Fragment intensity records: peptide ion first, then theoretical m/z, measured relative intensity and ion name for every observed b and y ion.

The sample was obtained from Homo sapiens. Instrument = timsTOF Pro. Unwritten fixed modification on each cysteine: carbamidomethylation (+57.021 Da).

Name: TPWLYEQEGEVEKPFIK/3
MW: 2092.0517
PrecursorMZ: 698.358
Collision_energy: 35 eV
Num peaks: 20
260.197 258 y2
385.187 281 b3
430.766 370 y7 2+
498.271 606 b4
504.318 842 y4
523.798 292 y9 2+
632.413 449 y5
652.348 561 y11 2+
661.334 999 b5
716.870 112 y12 2+
761.456 314 y6
790.377 292 b6
798.401 685 y13 2+
854.943 730 y14 2+
860.524 618 y7
947.983 281 y15 2+
989.567 112 y8
1046.588 112 y9
1104.500 112 b9
1175.631 483 y10

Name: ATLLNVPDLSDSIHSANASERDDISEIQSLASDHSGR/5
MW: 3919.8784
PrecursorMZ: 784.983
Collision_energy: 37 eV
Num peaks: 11
365.167 999 y7 2+
513.303 614 b5
658.290 541 y6
729.327 770 y7
750.376 313 y14 2+
842.411 505 y8
929.444 518 y9
1018.500 301 b20 2+
1051.491 325 y19 2+
1057.502 373 y10
1223.065 120 y23 2+

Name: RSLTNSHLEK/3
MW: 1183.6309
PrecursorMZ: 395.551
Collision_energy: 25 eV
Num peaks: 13
244.140 110 b2
263.653 201 y4 2+
276.155 260 y2
357.224 999 b3
389.239 230 y3
398.707 307 b7 2+
458.272 476 b4
526.298 99 y4
572.315 421 b5
613.330 88 y5
659.347 428 b6
727.373 172 y6
796.406 102 b7

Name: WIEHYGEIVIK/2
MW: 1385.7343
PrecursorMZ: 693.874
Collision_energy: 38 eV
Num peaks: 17
260.197 642 y2
300.171 633 b2
359.265 518 y3
429.213 562 b3
472.349 500 y4
566.272 598 b4
601.392 98 y5
658.413 446 y6
729.336 999 b5
786.357 89 b6
821.477 892 y7
915.400 330 b7
958.536 339 y8
1028.484 312 b8
1087.578 348 y9
1127.552 375 b9
1240.636 214 b10

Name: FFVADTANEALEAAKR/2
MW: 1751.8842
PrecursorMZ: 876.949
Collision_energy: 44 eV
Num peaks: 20
295.144 999 b2
303.214 421 y2
374.251 237 y3
394.213 806 b3
445.288 298 y4
465.250 508 b4
574.331 946 y5
580.277 587 b5
681.324 491 b6
687.415 517 y6
752.361 210 b7
758.452 421 y7
887.495 377 y8
995.447 368 b9
1001.537 315 y9
1072.575 447 y10
1173.622 202 y11
1288.649 456 y12
1359.686 394 y13
1458.755 219 y14

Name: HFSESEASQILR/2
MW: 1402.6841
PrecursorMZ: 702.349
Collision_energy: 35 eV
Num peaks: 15
285.135 999 b2
288.203 925 y2
372.167 888 b3
401.287 647 y3
501.209 999 b4
588.241 999 b5
616.378 721 y5
687.415 851 y6
717.284 851 b6
816.457 426 y7
875.353 407 b8
903.489 888 y8
1032.532 426 y9
1119.564 666 y10
1266.632 185 y11

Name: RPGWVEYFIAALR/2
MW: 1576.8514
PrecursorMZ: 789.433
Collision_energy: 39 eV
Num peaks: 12
254.161 200 b2
288.203 833 y2
359.240 899 y3
430.277 383 y4
543.361 833 y5
690.430 899 y6
725.373 483 b6
853.493 566 y7
982.536 999 y8
1081.604 733 y9
1290.663 166 b11
1403.747 699 b12

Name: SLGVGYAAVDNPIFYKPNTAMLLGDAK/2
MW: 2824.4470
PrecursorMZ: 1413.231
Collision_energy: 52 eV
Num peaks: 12
258.145 999 b3
390.198 957 y4
503.282 324 y5
616.366 380 y6
747.407 352 y7
818.441 141 b9
818.444 155 y8
919.492 183 y9
933.468 506 b10
1130.587 141 y11
1258.682 141 y12
1404.716 380 b14

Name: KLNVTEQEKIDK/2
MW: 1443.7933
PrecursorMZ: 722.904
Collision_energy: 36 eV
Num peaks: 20
242.186 111 b2
262.140 697 y2
356.229 383 b3
375.224 694 y3
455.298 782 b4
503.319 371 y4
556.345 239 b5
632.361 558 y5
685.388 326 b6
760.420 694 y6
813.446 177 b7
889.463 425 y7
942.489 524 b8
990.510 999 y8
1070.584 399 b9
1089.579 328 y9
1183.668 156 b10
1203.622 390 y10
1298.695 52 b11
1316.706 149 y11

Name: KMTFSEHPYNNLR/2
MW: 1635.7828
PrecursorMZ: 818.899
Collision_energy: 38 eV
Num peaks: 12
260.143 314 b2
361.190 571 b3
508.259 457 b4
516.289 771 y4
679.352 999 y5
724.333 528 b6
776.405 913 y6
861.392 371 b7
913.464 357 y7
958.445 385 b8
1042.506 728 y8
1129.538 143 y9